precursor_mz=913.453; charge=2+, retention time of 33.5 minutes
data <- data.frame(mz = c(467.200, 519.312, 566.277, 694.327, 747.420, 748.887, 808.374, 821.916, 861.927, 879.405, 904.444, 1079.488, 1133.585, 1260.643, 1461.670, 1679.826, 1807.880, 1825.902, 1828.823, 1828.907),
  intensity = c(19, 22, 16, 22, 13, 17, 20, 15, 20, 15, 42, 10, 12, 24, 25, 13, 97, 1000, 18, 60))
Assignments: {"y5+": 519.312, "y7+": 747.420, "y12+": 1260.643, "y14++": 748.887, "b5+": 467.200, "b6+": 566.277, "b7+": 694.327, "b8+": 808.374, "b9+": 879.405, "b11+": 1079.488, "b15-H2O+": 1461.670, "prec-H2O++": 904.444, "prec+": 1825.902}
Best match: NAGSHVQNAAELDTALSK (99%)
PTMs: none
Elemental formula: C75H124N24O29
Share of listed intensity explained: 84%
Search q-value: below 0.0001
Protein match: Transcobalamin II (tcn2, A0A8C9XW18)
Protein positions: 226-243
Measured neutral mass: 1824.891 Da
Stretches of unproven order: N1-S4, A10-E11, L12-D13, T14-K18

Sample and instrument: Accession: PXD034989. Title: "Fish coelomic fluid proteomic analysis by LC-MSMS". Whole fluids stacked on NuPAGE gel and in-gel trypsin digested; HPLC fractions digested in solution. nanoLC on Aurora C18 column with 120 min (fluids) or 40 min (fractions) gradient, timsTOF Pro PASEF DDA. Proteins were digested with trypsin. Instrument for these spectra: timsTOF Pro.